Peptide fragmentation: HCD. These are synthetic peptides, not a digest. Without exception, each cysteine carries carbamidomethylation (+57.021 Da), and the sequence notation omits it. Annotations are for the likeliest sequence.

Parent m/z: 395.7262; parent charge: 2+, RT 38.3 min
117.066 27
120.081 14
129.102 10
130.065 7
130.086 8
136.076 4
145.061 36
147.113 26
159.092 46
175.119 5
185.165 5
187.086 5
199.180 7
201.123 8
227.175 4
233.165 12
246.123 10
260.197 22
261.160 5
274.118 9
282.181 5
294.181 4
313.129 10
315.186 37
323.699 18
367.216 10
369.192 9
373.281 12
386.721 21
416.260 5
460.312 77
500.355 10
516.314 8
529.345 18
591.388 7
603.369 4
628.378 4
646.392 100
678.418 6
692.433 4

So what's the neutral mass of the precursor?
With 1.00728 as the proton mass, (m/z − 1.00728) × 2 = 789.438 Da.

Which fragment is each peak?
117.07 = a2; 129.10 = y1-H2O; 130.09 = y1-NH3; 145.06 = b2; 147.11 = y1; 159.09 = imm(W); 199.18 = internal-LL-CO; 201.12 = internal-SL; 227.18 = internal-LL; 246.12 = internal-SW-CO; 260.20 = y2; 274.12 = internal-SW; 313.13 = b3-H2O; 315.19 = y5-NH3++; 323.70 = y5++; 367.22 = y6++; 373.28 = y3; 386.72 = prec-H2O++; 460.31 = y4; 628.38 = y5-H2O; 646.39 = y5

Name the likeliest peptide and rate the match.
GSWSLLK (confidence 99%)

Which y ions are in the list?
y1, y2, y3, y4, y5 and y6.

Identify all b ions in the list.
b2.

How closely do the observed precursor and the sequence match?
Theory gives m/z 395.7265; the error is then -0.8 ppm.